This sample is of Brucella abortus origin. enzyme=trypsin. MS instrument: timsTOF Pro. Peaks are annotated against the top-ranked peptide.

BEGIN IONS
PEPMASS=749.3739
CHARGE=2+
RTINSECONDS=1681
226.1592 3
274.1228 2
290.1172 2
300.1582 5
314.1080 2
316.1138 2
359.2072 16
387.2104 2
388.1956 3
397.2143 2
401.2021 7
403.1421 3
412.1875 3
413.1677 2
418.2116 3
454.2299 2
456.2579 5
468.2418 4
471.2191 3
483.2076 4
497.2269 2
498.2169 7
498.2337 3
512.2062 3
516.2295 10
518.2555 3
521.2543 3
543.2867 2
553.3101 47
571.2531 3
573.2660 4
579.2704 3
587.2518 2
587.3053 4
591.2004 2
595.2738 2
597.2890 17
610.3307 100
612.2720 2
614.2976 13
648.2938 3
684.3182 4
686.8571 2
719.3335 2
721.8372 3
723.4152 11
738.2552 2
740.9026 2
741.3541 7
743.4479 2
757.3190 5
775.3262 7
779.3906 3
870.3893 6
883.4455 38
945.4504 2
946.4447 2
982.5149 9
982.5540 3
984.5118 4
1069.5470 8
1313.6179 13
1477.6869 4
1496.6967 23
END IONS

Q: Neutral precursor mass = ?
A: It comes to 1496.733 Da, via (m/z − 1.00728) × 2.

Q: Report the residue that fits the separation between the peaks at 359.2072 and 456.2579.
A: The step is 97.0507; proline (P) has residue mass 97.0528 and matches it.

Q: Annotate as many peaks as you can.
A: y3 +PSR = 359.2072, y4 +P = 456.2579, y5 +P = 553.3101, y6 +G = 610.3307, y7 +I = 723.4152, y8 +C[Carbamidomethyl] = 883.4455, y9 +V = 982.5149, y10 +S = 1069.5470, y12 +DE = 1313.6179, b3 +LAD = 300.1582, b5 +ES = 516.2295, b7 +VC[Carbamidomethyl] = 775.3262, y13-17(2+) = 684.3182, b5-18 = 498.2169, b6-18 = 597.2890, b7-18 = 757.3190, C[Carbamidomethyl]I internal = 274.1228, ADE internal = 316.1138

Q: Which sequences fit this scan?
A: LADESVC[Carbamidomethyl]IGPPPSR, probability 99%

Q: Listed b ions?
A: b3, b5 and b7.